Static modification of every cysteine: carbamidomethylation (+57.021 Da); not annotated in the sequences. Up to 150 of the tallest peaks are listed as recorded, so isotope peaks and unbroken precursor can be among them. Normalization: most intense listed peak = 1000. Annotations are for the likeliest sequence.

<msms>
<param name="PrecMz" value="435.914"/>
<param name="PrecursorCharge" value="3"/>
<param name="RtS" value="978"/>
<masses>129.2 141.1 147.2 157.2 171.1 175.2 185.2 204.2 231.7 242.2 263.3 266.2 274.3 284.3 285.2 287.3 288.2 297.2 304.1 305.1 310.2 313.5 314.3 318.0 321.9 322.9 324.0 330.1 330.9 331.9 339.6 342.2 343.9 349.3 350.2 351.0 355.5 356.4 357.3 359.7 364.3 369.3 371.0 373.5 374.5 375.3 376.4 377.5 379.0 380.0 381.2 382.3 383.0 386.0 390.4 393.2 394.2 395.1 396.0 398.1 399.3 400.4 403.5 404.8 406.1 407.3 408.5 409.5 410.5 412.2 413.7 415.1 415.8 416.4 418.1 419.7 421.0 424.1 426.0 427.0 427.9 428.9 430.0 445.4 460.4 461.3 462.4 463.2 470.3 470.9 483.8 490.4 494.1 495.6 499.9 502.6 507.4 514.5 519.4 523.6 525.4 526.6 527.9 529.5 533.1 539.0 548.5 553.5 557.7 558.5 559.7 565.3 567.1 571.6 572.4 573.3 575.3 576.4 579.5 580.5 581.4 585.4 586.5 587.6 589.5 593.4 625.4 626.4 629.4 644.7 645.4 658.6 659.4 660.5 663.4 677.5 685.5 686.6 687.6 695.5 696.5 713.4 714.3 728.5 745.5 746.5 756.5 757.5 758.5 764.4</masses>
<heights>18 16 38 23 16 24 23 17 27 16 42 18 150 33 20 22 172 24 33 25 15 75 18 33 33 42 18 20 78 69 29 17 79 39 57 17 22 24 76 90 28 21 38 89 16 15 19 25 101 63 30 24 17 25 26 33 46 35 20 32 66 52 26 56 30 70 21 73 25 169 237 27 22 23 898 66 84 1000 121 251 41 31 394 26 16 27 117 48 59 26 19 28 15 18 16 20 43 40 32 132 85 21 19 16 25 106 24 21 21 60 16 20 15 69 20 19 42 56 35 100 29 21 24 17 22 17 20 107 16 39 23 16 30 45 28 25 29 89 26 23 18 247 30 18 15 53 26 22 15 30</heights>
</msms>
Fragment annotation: 147.2 = y1, 284.3 = y2, 412.2 = y3, 525.4 = y4, 626.4 = y5, 713.4 = y6, 413.7 = y7^2, 539.0 = y9^2, 359.7 = y9^3, 462.4 = b4-18, 288.2 = b5-18^2, 580.5 = b10^2 or y10-18^2, 430.0 = prec-18^3, 526.6 = y4 isotope, 714.3 = y6 isotope
Putative IDs:
  QTHLLSTIQHK, 99%
Elemental formula: C57H96N18O17; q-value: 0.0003; From protein: DNA replication and repair protein RecF (recF, A6QD43); Protein positions: 327-337; Species: Staphylococcus aureus; Observed mass: 1304.720 Da; Order not fixed by the main ion series: Q1-T2, H3-L4

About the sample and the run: The biological material was derived from Staphylococcus aureus subsp. aureus str. Newman. The sample: strain: Newman; material: cells; medium: chemically defined medium without methionine; treatment: methionine addition after methionine deprivation; dose: 10 mM methionine; time: 240 min after methionine addition; method: Orbitrap Elite, label-free. Enzymatic digestion was performed using trypsin. The spectra were recorded with CID fragmentation. Fragment m/z values are accurate only to about 0.5.